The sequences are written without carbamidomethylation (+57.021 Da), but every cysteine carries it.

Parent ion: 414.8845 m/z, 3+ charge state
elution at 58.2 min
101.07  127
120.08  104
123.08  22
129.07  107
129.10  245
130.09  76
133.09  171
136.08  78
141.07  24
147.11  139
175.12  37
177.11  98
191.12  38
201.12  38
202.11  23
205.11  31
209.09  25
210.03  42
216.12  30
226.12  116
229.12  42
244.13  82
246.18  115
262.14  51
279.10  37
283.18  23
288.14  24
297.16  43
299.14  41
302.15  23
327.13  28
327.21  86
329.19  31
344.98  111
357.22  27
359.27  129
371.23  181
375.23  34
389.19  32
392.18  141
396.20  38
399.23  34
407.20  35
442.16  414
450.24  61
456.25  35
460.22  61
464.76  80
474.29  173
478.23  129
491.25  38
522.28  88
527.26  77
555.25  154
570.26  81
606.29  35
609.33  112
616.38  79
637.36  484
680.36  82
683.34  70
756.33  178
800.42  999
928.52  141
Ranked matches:
1. GAADKYYDLVK (prob. 0.99)
PTMs: none | Monoisotopic mass: 1241.6292 Da | Precursor mass error: +2.0 ppm | Share of listed intensity explained: 66% | Bond coverage: 9 of 10 | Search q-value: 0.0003
Fragment assignments: 101.07 [a2] | 129.07 [b2] | 129.10 [y1-H2O] | 130.09 [y1-NH3] | 136.08 [imm Y] | 147.11 [y1] | 201.12 [internal DL-CO] | 229.12 [internal DL] | 244.13 [internal DK] | 246.18 [y2] | 279.10 [internal YD] | 299.14 [internal YY-CO] | 327.13 [internal YY] | 359.27 [y3] | 392.18 [internal YDL] | 407.20 [internal DKY] | 442.16 [internal YYD] | 456.25 [y7-NH3++] | 464.76 [y7++] | 474.29 [y4] | 478.23 [internal ADKY] | 491.25 [internal YDLV] | 522.28 [y8++] | 555.25 [internal YYDL] | 570.26 [internal DKYY] | 606.29 [b6] | 637.36 [y5] | 800.42 [y6] | 928.52 [y7]

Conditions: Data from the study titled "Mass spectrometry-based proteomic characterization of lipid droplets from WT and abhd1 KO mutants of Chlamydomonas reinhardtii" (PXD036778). Sample organism: Chlamydomonas reinhardtii. Sample conditions: material: isolated lipid droplets; treatment: nitrogen starvation; genotype: wild type. The peptides result from digestion with trypsin. The instrument was Q Exactive HF.